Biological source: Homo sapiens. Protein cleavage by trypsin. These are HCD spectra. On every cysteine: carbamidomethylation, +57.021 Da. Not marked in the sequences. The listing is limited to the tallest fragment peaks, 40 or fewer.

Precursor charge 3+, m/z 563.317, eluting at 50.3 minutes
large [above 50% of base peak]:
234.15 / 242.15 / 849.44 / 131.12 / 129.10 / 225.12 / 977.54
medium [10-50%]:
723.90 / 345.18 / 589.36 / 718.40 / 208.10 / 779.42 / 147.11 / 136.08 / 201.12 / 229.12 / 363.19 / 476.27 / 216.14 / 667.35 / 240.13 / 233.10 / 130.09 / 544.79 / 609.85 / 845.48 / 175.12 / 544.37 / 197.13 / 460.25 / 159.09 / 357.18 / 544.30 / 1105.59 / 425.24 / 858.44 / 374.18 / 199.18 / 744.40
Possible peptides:
1. LQLDLQKMELLESK (99%)
PTMs: none; Elemental formula: C74H130N18O24S; From protein: Intraflagellar transport protein 74 homolog (IFT74, Q96LB3); Location: 449-462; Protein's organism: Homo sapiens; Neutral mass: 1686.929 Da; Stretches of unproven order: L1-Q2
Fragment matches:
  129.10 y1-H2O
  130.09 y1-NH3
  147.11 y1
  201.12 internal LD-CO
  216.14 y2-H2O
  225.12 b2-NH3
  229.12 internal LD
  234.15 y2
  242.15 b2
  345.18 y3-H2O
  357.18 internal QLD
  363.19 y3
  374.18 internal MEL
  476.27 y4
  544.30 y9-H2O²⁺
  544.79 y9-NH3²⁺
  589.36 y5
  609.85 y10²⁺
  667.35 y11²⁺
  718.40 y6
  723.90 y12²⁺
  779.42 y13-NH3²⁺
  849.44 y7
  977.54 y8
  1105.59 y9